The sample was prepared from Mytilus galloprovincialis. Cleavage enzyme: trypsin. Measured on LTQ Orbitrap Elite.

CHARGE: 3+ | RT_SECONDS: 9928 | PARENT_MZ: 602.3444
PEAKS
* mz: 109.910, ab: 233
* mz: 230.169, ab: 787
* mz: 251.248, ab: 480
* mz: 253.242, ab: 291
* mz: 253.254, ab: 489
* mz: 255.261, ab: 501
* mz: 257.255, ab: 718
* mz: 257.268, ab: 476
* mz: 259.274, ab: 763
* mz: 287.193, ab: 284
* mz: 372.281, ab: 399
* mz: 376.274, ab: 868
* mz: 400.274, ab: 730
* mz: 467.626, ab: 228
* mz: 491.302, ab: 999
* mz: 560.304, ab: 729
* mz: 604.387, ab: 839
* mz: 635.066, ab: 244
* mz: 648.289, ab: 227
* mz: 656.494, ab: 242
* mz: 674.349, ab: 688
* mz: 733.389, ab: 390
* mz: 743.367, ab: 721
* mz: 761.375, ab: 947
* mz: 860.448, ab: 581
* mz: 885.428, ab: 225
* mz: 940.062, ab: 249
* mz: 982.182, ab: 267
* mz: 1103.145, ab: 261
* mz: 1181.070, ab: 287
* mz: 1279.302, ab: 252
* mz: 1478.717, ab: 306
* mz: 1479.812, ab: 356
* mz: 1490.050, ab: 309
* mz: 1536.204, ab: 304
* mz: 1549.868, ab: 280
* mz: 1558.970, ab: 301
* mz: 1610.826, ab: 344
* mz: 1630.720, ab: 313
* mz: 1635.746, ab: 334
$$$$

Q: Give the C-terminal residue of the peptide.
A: Residue: lysine (K).

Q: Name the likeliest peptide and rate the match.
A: (tmt)-GIC(cam)NSVLDILDK(tmt) [confident, 99%]

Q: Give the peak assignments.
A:
- y1, 376.274
- y2, 491.302
- y3, 604.387
- b1, 287.193
- b2, 400.274
- b3, 560.304
- b4, 674.349
- b5, 761.375
- b6, 860.448
- b5-H2O, 743.367
- a2, 372.281
- a5, 733.389
- whole tag, 230.169

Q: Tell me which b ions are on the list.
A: b1, b2, b3, b4, b5 and b6.

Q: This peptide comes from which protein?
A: 14-3-3 protein epsilon (MGAL_10B038779, A0A8B6GKK5), residues 249 to 260.

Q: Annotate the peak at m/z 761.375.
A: That's b5 at m/z 761.375, in other words the first 5 residues (GICNS), charge 1+.

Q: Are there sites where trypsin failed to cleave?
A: No.